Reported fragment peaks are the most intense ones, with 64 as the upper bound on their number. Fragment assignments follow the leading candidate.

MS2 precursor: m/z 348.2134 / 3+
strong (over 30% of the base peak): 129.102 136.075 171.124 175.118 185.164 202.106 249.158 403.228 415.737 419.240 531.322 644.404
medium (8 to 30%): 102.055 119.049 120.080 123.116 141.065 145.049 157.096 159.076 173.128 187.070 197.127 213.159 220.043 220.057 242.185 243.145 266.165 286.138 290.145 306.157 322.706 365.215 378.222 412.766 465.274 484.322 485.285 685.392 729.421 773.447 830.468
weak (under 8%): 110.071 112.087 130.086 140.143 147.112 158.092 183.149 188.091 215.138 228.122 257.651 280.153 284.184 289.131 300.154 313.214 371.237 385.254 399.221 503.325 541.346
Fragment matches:
  175.118 y(1)
  290.145 y(2)
  403.228 y(3)
  531.322 y(4)
  266.165 y(4)++
  644.404 y(5)
  322.706 y(5)++
  773.447 y(6)
  830.468 y(7)
  415.737 y(7)++
  465.274 y(8)++
  213.159 b(2)
  399.221 b(4)
  158.092 y(1)-NH3
  257.651 y(4)-NH3++
  378.222 y(6)-H2O++
  185.164 a(2)
  242.185 a(3)
  129.102 internal-VG-CO
  157.096 internal-VG
  159.076 internal-GE-CO
  187.070 internal-GE
  286.138 internal-VGE
  300.154 internal-GEL
  102.055 immonium E
  112.087 immonium R-NH3
Likeliest peptide: LVGELKLDR [confident]
Modifications: none | Chemical formula: C46H83N13O14 | Share of listed intensity explained: 52% | Backbone bonds with an ion: 8 of 8 | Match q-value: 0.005 | Order taken from the database: none

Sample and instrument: The sample material stems from Homo sapiens. Sample details: material: ancient dental calculus. The protease here was trypsin.